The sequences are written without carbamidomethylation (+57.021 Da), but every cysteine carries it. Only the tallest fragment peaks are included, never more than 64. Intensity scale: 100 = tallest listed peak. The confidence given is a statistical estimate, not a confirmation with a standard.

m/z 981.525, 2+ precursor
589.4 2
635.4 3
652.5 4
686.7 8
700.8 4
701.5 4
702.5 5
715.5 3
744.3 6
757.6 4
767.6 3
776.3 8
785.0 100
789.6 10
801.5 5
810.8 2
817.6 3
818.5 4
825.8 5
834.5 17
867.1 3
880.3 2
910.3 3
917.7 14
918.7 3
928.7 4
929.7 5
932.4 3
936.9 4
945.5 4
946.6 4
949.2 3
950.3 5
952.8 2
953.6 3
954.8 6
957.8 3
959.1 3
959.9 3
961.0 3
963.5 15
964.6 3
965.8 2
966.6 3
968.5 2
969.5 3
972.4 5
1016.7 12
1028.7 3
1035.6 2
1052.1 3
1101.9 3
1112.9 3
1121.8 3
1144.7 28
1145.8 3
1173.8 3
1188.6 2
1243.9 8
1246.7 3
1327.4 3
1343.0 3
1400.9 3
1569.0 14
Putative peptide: FFVPNNVQVQSLTEAIR
Certainty: near certain, 99%
Other contenders: none found
Modifications: none
Monoisotopic mass: 1961.0371 Da
Bonds covered: 8 of 16
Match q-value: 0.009
From protein: Alkaline shock response membrane anchor protein AmaP (NWMN_2088, A0A0H3K9V4)
Position in protein: 133-149
Specificity: one end was not made by the enzyme
Order not shown by the fragments: P4-N6, S11-L12, T13-R17
Interpreted peaks: 589.4 y5 | 701.5 b6-H2O | 776.3 y14-H2O++ | 785.0 y14++ | 789.6 y7 | 801.5 b7-NH3 | 818.5 b7 | 834.5 y15++ | 917.7 y8 | 918.7 y8 M+1 | 928.7 b8-H2O | 1016.7 y9 | 1028.7 b9-NH3 | 1144.7 y10 | 1173.8 b10 | 1243.9 y11 | 1569.0 y14

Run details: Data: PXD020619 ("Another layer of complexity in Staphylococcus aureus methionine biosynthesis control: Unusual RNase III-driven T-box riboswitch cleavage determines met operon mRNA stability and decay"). Sample origin: Staphylococcus aureus subsp. aureus str. Newman. Experimental condition: strain: Newman; material: cells; medium: chemically defined medium without methionine; treatment: methionine addition after methionine deprivation; dose: 10 mM methionine; time: 60 min after methionine addition; method: Orbitrap Elite, label-free. For digestion, trypsin was used. Frag. method: CID. Expect fragment mass errors of up to 0.5 m/z.